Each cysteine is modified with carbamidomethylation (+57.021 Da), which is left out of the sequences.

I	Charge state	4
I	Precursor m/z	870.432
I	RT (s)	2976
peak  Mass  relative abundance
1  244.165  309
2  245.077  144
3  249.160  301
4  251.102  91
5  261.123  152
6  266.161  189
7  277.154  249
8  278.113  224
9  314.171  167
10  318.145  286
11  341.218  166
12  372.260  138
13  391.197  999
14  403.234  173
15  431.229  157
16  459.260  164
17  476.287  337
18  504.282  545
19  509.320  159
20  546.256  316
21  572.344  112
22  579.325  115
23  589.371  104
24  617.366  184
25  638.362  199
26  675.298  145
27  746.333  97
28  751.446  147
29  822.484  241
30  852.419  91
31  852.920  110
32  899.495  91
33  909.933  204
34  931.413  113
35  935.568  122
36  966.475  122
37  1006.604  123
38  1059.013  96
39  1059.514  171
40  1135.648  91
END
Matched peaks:
244.17 → y2 +PK
372.26 → y3 +K
509.32 → y4 +H
638.36 → y5 +E
751.45 → y6 +I
822.48 → y7 +A
935.57 → y8 +L
1006.60 → y9 +A
1135.65 → y10 +E
852.42 → y14^2
909.93 → y15^2 +D
966.48 → y16^2 +I
1059.01 → y18^2 +GQ
277.15 → b2 +LY
391.20 → b3 +N
504.28 → b4 +I
617.37 → b5 +I
403.23 → y7-17^2
249.16 → a2
476.29 → a4
589.37 → a5
245.08 → int. DE
261.12 → int. PY
266.16 → int. HK
278.11 → int. YN
314.17 → int. EAL
318.15 → int. PYG
341.22 → int. NII
431.23 → int. IPYG
546.26 → int. PYGID
675.30 → int. PYGIDE
852.92 → y14^2 M+1
1059.51 → y18^2 M+1
First choice: LYNIIPYGIDEAGQIDYEEM[Oxidation]EALAIEHKPK
Probability: 99%
Other contenders: -
Bonds covered: 17 of 29
Source protein: Serine hydroxymethyltransferase (glyA, B6EHX0)
Residues: 139-168
Neutral mass: 3477.699 Da

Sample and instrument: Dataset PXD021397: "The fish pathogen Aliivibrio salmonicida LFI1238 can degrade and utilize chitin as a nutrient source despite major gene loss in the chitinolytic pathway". Derived from Aliivibrio salmonicida LFI1238. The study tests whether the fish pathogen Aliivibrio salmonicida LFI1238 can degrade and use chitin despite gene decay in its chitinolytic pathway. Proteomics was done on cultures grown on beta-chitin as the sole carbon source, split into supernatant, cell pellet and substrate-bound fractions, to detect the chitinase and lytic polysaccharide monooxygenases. Experimental condition: strain: LFI1238; medium: minimal medium with 1% beta-chitin as sole carbon source; time: mid-exponential phase. The proteins had been digested by trypsin. The instrument was Q Exactive, and the fragmentation method was HCD.